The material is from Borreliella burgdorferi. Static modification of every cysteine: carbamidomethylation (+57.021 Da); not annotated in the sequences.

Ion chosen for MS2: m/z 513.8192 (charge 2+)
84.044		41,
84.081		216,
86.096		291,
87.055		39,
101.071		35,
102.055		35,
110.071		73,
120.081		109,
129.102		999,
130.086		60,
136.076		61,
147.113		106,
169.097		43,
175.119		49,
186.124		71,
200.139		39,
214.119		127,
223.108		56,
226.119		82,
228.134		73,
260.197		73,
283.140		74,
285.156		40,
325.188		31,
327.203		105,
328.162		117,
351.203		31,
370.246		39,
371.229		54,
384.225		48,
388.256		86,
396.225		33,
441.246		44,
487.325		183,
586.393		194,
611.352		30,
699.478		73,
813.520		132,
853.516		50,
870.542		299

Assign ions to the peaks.
129.102 [y1-H2O], 86.096 [L/I immonium], 84.081 [K-NH3 immonium], 586.393 [y5], 487.325 [y4], 147.113 [y1], 327.203 [internal VNL], 260.197 [y2], 130.086 [y1-NH3], 384.225 [b6^2], 441.246 [b3], 84.044 [E-H2O immonium], 87.055 [N immonium], 102.055 [E immonium]

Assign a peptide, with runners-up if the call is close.
[Acetyl]-EIRVNLIK
Confidence in the match: confident, 98%

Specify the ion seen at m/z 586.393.
m/z 586.393 is assigned as y5, that is, the last 5 residues (VNLIK), charge 1+.

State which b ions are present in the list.
b3 and b6.

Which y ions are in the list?
y1, y2, y4 and y5.